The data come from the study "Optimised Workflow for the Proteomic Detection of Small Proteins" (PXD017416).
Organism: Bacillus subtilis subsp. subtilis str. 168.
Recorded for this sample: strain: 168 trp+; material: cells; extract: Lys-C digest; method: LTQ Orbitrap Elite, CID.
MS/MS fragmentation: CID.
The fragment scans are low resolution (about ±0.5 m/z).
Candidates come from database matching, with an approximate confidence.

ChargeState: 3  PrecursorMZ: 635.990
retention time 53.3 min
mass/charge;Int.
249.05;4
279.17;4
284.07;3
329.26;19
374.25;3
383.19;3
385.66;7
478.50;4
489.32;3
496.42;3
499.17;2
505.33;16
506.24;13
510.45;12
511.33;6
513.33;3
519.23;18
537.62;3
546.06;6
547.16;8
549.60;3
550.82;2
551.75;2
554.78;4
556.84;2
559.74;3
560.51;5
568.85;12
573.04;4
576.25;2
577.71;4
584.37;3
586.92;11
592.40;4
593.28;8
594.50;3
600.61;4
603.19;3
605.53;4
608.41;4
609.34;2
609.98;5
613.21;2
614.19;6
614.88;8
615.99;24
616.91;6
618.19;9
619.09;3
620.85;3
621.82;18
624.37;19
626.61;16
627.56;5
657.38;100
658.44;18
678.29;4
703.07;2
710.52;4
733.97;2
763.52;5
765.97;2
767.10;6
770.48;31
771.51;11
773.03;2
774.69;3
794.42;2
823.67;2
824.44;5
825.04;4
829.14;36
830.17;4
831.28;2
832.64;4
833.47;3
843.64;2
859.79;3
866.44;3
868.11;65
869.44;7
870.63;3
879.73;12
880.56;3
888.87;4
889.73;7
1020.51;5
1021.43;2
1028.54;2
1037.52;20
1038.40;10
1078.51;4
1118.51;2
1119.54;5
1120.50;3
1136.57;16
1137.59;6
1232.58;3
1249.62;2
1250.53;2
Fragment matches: {"657.38": "y6", "868.11": "y15²⁺", "770.48": "y7", "1037.52": "b8", "329.26": "y6²⁺", "519.23": "b8²⁺", "658.44": "y6 iso1", "1136.57": "b9", "510.45": "b8-H2O²⁺", "568.85": "b9²⁺", "771.51": "y7 iso1", "1038.40": "b8 iso1", "1137.59": "b9 iso1", "489.32": "y4", "794.42": "b6", "1249.62": "b10", "1250.53": "b10 iso1"}
Possible peptides:
1) (+43.01)-QSDEYKNEVLPADVKK, very likely, 85%
2) anything else, long shot, 15%
Modifications: carbamylation on the N-terminus | Calculated mass: 1904.9480 Da | Explained intensity: 44% | Bond coverage: 6 of 15